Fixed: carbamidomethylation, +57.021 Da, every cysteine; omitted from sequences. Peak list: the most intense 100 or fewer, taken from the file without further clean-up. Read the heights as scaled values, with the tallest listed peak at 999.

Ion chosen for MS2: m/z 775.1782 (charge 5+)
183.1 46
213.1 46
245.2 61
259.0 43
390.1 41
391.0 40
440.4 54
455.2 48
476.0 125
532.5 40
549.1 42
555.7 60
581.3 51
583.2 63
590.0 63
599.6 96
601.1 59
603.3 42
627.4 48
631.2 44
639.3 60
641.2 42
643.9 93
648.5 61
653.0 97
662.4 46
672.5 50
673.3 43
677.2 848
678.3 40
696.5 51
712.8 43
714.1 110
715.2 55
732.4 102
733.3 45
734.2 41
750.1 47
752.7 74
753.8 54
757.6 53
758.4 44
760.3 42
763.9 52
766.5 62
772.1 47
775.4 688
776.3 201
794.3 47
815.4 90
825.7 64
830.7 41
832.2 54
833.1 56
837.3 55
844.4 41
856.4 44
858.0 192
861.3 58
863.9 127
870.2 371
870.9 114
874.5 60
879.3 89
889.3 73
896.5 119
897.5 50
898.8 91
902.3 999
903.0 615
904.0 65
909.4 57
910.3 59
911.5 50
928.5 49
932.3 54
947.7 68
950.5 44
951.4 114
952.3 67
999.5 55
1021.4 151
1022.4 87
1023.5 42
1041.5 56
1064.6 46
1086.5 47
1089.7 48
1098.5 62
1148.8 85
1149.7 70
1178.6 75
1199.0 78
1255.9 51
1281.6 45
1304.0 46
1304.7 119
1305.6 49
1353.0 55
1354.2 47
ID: EEVDQMFAAFPPDVTGNLDYKNLVHIITHGEEKD (confident, 99%)
Share of listed intensity explained: 33% | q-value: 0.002 | Protein match: Myosin regulatory light chain 2, ventricular/cardiac muscle isoform (MYL2, P10916) | Observed mass: 3870.855 Da
Fragment ions:
- 259.0: b2
- 455.2: b4-H2O
- 476.0: b8++
- 583.2: b5-H2O
- 601.1: b5
- 714.1: y6
- 732.4: b6 or y19+++
- 815.4: y7
- 861.3: b7-H2O
- 863.9: y23-H2O+++
- 870.2: y23+++
- 879.3: b7
- 896.5: y24-H2O+++ or y24-NH3+++
- 898.8: y15++
- 902.3: y24+++
- 928.5: y8
- 932.3: b8-H2O
- 950.5: b8
- 951.4: y25+++
- 1021.4: b9
- 1022.4: b9 iso1
- 1041.5: y9
- 1148.8: y20++
- 1178.6: y10

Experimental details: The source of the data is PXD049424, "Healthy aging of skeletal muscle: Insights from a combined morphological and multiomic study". Source species: Homo sapiens. Sample conditions: material: skeletal muscle biopsy; clinical group: healthy (no neuromuscular disorder); extract: whole tissue protein lysate, tryptic digest. Enzyme: trypsin. The instrument in this experiment was Orbitrap Fusion Lumos; ions were fragmented by HCD. Fragment tolerance: 0.5 m/z.